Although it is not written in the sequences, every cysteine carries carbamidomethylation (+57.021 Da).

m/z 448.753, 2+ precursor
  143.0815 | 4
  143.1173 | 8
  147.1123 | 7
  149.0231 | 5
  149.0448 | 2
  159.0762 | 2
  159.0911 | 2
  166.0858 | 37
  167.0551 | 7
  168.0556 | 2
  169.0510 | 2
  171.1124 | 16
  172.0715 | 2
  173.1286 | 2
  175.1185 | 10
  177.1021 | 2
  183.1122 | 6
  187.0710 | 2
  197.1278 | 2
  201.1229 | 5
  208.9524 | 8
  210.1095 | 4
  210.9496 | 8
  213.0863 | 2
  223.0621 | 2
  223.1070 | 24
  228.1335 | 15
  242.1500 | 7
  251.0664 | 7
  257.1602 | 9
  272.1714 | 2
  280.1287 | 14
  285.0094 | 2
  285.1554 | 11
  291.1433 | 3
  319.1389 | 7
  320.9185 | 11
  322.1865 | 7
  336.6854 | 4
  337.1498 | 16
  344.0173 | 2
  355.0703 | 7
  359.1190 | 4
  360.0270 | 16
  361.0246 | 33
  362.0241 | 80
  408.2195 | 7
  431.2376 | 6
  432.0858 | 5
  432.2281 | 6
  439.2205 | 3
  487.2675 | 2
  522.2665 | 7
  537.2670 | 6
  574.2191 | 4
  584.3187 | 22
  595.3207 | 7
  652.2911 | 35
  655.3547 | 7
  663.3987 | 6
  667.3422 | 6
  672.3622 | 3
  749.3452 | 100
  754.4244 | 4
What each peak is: 147.1123 = y1 +K | 487.2675 = y4 +GPW | 584.3187 = y5 +P | 655.3547 = y6 +A | 754.4244 = y7 +V | 143.0815 = b2 +AA | 242.1500 = b3 +V | 159.0911 = imm. W
ID: AAVAPGPWK
Match probability: 90%
PTMs: none | Elemental formula: C43H65N11O10 | Calculated monoisotopic mass: 895.4916 Da | Cleavages seen: 5 of 8 | Protein match: Membrane-associated guanylate kinase, WW and PDZ domain-containing protein 2 (MAGI2, Q86UL8) | Protein positions: 1427-1435 | Species: Homo sapiens | Neutral mass: 895.491 Da | Residues whose order the peaks leave open: G6-W8

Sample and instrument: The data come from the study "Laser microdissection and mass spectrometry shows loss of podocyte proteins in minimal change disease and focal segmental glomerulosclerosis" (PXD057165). Sampled organism(s): Homo sapiens. Sample details: material: kidney glomeruli (laser-microdissected, FFPE biopsy); clinical group: control (time zero kidney transplant). The proteins had been digested by trypsin. The peptides were measured on Q Exactive.